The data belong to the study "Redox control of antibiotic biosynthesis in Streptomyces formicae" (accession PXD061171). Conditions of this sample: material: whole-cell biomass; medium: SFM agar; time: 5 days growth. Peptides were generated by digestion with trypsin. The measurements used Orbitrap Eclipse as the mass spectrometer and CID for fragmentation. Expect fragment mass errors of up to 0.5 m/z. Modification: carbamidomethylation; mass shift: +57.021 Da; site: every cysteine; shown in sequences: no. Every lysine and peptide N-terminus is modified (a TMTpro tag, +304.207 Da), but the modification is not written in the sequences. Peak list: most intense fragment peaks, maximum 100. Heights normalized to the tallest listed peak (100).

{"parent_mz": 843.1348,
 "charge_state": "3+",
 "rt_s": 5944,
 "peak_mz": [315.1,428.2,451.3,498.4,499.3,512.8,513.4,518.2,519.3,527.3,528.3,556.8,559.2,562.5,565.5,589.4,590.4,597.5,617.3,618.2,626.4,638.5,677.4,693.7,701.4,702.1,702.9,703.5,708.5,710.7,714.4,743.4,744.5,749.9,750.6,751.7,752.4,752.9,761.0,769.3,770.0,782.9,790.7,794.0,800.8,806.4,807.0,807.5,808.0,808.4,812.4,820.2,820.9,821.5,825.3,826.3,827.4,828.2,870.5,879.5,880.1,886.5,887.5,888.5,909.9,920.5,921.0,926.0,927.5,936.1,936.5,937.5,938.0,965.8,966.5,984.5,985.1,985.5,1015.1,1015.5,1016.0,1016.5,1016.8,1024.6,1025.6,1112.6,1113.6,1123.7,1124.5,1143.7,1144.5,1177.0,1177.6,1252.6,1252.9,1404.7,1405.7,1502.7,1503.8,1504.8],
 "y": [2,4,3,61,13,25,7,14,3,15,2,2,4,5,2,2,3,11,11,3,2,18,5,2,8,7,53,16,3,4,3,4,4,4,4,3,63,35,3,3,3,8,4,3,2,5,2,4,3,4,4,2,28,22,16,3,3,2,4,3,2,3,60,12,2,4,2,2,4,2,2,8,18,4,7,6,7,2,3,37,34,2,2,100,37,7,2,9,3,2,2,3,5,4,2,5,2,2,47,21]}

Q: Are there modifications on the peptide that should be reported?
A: Negative.

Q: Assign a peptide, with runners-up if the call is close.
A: AVDSPLPQYEVPGCLVPLLR
Certainty: 99%
Alternatives: n/a

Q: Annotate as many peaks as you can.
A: 498.4: y4 | 597.5: y5 +V | 870.5: y7 +CL | 927.5: y8 +G | 1024.6: y9 +P | 512.8: y9^2 | 1123.7: y10 +V | 708.5: y12^2 +YE | 820.9: y14^2 +PQ | 590.4: b3 +AVD | 677.4: b4 +S | 887.5: b6 +PL | 984.5: b7 +P | 1112.6: b8 +Q | 638.5: b9^2 +Y | 1404.7: b10 +E | 702.9: b10^2 | 1503.8: b11 +V | 752.4: b11^2 | 1015.5: b16^2 | 499.3: y4 isotope | 888.5: b6 isotope | 1025.6: y9 isotope | 1113.6: b8 isotope | 1124.5: y10 isotope | 1405.7: b10 isotope | 1504.8: b11 isotope

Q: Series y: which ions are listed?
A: y4, y5, y7, y8, y9, y10, y12 and y14.

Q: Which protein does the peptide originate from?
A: Putative regulatory protein (KY5_1674c, A0A291Q521), residues 325 to 344.

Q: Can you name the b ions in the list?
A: b3, b4, b6, b7, b8, b9, b10, b11 and b16.

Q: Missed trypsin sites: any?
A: It has none.